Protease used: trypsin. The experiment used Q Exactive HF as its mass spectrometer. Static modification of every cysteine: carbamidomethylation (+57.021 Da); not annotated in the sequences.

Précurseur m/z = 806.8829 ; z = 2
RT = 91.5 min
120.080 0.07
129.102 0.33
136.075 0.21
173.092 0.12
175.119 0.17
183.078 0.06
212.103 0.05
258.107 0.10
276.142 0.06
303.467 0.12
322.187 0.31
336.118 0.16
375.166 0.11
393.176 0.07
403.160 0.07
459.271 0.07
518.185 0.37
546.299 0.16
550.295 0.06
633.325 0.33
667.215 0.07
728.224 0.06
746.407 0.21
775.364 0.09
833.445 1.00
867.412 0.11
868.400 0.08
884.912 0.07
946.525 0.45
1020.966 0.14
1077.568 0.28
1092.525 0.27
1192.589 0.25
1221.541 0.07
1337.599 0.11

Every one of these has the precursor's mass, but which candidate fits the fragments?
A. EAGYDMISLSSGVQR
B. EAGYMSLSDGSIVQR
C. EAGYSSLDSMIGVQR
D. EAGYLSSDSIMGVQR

Answer: A

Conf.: near certain, 99%
Marked peaks: 136.075 (imm Y); 173.092 (a2); 175.119 (y1); 183.078 (b2-H2O); 258.107 (b3); 336.118 (int. GYD); 403.160 (b4-H2O); 459.271 (y4); 518.185 (b5-H2O); 546.299 (y5); 633.325 (y6); 746.407 (y7); 833.445 (y8); 946.525 (y9); 1077.568 (y10); 1192.589 (y11)